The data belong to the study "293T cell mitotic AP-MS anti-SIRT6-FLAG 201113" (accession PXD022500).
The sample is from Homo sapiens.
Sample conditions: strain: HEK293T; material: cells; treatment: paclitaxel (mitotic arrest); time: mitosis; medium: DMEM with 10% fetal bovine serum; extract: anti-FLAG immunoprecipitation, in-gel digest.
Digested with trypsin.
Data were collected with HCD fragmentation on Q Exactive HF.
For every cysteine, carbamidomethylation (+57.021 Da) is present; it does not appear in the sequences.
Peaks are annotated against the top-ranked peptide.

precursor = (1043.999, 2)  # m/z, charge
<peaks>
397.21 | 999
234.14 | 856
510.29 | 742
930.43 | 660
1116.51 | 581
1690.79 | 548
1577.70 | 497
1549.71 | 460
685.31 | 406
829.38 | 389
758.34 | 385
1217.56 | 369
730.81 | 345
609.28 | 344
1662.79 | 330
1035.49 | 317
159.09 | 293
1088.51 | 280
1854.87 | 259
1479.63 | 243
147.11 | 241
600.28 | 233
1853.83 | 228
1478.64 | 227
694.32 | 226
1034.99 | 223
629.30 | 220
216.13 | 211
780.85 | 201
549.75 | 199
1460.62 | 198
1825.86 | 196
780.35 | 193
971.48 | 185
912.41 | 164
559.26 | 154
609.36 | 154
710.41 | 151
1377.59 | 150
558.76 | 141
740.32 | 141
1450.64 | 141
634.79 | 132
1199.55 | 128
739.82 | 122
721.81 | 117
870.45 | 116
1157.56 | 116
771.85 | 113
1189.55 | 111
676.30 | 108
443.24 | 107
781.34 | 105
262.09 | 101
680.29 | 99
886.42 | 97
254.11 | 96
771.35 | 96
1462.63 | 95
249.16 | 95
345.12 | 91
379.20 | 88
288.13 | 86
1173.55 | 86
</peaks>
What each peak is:
m/z 397.21: y3
m/z 234.14: y2
m/z 510.29: y4
m/z 930.43: b9
m/z 1116.51: b10
m/z 1690.79: b15
m/z 1577.70: b14
m/z 1549.71: a14
m/z 829.38: b8
m/z 758.34: b7
m/z 1217.56: b11
m/z 730.81: b13-18(2+)
m/z 609.28: b11(2+)
m/z 1662.79: a15
m/z 1035.49: p-17(2+)
m/z 159.09: Imm-W
m/z 1088.51: a10
m/z 1479.63: b13 M+1
m/z 147.11: y1
m/z 600.28: b11-18(2+)
m/z 1853.83: b16
m/z 1478.64: b13
m/z 1034.99: p-18(2+)
m/z 629.30: b6
m/z 216.13: y2-18
m/z 780.85: b14-18(2+) M+1
m/z 549.75: b10-18(2+)
m/z 1460.62: b13-18
m/z 1825.86: a16
m/z 780.35: b14-18(2+)
m/z 971.48: y8
m/z 912.41: b9-18
m/z 559.26: b10(2+) M+1
m/z 609.36: y5
m/z 710.41: y6
m/z 1377.59: b12
m/z 558.76: b10(2+)
m/z 740.32: b13(2+) M+1
m/z 1450.64: a13
m/z 739.82: b13(2+)
m/z 870.45: y7
m/z 1157.56: y9
m/z 443.24: b4
m/z 262.09: int(TC)
m/z 680.29: b12-18(2+)
m/z 379.20: y3-18
m/z 288.13: int(TW)
Peptide call: ATNRGEEATWTCTVLYSK
Estimated probability: 99%
PTMs: only the fixed ones
Chemical formula: C89H139N25O31S
Theoretical neutral mass: 2085.9790 Da
Share of listed intensity explained: 85%
From protein: U3 small nucleolar RNA-associated protein 25 homolog (UTP25, Q68CQ4)
Residues: 706-723
Protein's organism: Homo sapiens
Precursor neutral mass: 2085.983 Da